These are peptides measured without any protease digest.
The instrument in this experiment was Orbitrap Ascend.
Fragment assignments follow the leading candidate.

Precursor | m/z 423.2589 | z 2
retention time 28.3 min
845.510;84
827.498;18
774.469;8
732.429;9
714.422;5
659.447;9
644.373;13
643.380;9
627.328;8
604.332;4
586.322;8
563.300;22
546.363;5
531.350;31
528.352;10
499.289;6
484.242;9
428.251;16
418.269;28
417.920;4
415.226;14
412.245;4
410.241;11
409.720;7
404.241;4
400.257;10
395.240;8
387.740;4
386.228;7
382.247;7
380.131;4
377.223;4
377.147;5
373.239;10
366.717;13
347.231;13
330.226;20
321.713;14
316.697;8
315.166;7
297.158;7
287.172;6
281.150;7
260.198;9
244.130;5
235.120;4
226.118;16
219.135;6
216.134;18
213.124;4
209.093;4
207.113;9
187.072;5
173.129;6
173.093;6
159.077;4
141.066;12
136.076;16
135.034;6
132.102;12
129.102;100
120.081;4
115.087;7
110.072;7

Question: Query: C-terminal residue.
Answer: Residue: leucine or isoleucine (L/I).

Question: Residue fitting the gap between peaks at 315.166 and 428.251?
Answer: The gap equals 113.085 and corresponds to leucine or isoleucine (L/I), which has a residue mass of 113.084.

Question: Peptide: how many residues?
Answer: 8 residues.

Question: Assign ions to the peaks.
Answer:
m/z 845.510: prec
m/z 531.350: y5
m/z 418.269: y4
m/z 330.226: y6^2+
m/z 428.251: b4
m/z 321.713: y6-NH3^2+
m/z 347.231: y3
m/z 132.102: y1
m/z 410.241: b4-H2O
m/z 400.257: y4-H2O
m/z 659.447: y6
m/z 260.198: y2
m/z 586.322: b6
m/z 774.469: y7
m/z 297.158: b3-H2O
m/z 315.166: b3
m/z 287.172: a3
m/z 499.289: b5
m/z 187.072: b2
m/z 714.422: b7
m/z 387.740: y7^2+
m/z 159.077: a2

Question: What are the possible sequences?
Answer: ADKIASKL 0.99

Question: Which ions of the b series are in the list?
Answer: b2, b3, b4, b5, b6 and b7.

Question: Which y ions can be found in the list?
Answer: y1, y2, y3, y4, y5, y6 and y7.